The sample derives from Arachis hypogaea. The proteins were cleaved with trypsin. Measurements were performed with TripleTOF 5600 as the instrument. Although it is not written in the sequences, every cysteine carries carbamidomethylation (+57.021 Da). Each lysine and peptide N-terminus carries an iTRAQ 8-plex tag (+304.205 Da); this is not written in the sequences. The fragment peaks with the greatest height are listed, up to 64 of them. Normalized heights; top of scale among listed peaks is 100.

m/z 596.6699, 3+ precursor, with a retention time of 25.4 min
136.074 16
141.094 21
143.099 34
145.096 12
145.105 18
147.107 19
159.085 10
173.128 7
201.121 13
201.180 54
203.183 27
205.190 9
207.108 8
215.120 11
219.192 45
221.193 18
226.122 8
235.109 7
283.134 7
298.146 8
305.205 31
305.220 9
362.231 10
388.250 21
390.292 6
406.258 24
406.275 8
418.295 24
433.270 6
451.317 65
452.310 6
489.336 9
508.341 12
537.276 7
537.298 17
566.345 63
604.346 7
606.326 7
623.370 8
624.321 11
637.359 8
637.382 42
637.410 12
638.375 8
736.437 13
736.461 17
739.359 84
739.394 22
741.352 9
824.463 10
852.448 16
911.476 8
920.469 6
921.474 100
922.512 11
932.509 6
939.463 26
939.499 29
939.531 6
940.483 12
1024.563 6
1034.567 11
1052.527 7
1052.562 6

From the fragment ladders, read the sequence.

With m/z 596.6699 and charge 3+, the precursor has a neutral mass of 1786.988 Da.

Series: y; read from: C-terminus; start: water plus a proton (19.018):
y1 451.317: +432.299 = K(+304.21)
y2 566.345: +115.028 = D
y3 637.382: +71.037 = A
y4 736.461: +99.079 = V
How far from the last y ion to MH+? 1051.53 = a gap, not read here

The b-ion series, read from the N-terminus, with a start of 1.007 (one proton):
b1 406.258: +405.251 = T with the terminal +304.21
b2 537.298: +131.040 = M
b3 624.321: +87.023 = S
b4 739.359: +115.038 = D
b5 852.448: +113.089 = L/I
b6 939.463: +87.015 = S
b7 1052.562: +113.099 = L/I

The spectrum is assigned to TMSDLSIVADK, calculated mass 1786.996 Da. These steps cannot tell L from I.

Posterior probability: 99%
What each peak is: {"406.258": "b1+", "451.317": "y1+", "537.298": "b2+", "566.345": "y2+", "606.326": "b3-H2O+", "624.321": "b3+", "637.382": "y3+", "736.461": "y4+", "739.359": "b4+", "852.448": "b5+", "911.476": "a6+", "921.474": "b6-H2O+", "939.463": "b6+", "1024.563": "a7+", "1034.567": "b7-H2O+", "1052.562": "b7+"}